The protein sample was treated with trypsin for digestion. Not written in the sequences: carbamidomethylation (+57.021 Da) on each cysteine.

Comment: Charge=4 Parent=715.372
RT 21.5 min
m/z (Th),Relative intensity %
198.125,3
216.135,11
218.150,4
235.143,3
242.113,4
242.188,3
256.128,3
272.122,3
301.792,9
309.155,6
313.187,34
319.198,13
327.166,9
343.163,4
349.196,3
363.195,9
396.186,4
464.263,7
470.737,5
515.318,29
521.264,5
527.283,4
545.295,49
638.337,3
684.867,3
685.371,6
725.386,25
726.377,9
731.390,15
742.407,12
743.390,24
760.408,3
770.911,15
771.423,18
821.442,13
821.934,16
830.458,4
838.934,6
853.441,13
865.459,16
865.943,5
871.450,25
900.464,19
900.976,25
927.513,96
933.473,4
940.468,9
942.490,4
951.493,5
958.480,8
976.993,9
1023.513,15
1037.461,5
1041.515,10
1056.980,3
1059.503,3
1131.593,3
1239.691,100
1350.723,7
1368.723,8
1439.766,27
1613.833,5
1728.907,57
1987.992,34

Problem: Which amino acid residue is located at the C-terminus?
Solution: K, that is, lysine.

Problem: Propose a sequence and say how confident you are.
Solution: KLSSEPTQSTASTTAEPSKPVSEPVTAK [0.99]

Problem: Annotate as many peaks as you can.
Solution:
- 198.125: internal SK-H2O
- 216.135: internal SK
- 218.150: y2
- 242.188: b2
- 309.155: internal PTQ-H2O
- 313.187: internal PSK
- 319.198: y3
- 327.166: internal PTQ
- 363.195: b7-H2O 2+
- 464.263: y9 2+
- 470.737: b9-H2O 2+
- 515.318: y5
- 521.264: b10-H2O 2+
- 527.283: b5-H2O
- 545.295: b5
- 684.867: y13 2+
- 725.386: b7-H2O
- 726.377: b7-NH3
- 731.390: y7
- 743.390: b7
- 770.911: y15 2+
- 821.442: y16 2+
- 830.458: y8
- 853.441: b8-H2O
- 871.450: b8
- 900.464: y18 2+
- 927.513: y9
- 940.468: b9-H2O
- 942.490: y19-NH3 2+
- 958.480: b9
- 1041.515: b10-H2O
- 1239.691: y12
- 1350.723: y13-H2O
- 1368.723: y13
- 1439.766: y14
- 1728.907: y17
- 1987.992: y20

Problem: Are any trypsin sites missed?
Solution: Total missed: 1 (after K1).

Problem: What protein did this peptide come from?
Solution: Exonuclease domain-containing protein (SMACR_05533, A0A8S9A078), residues 56 to 83.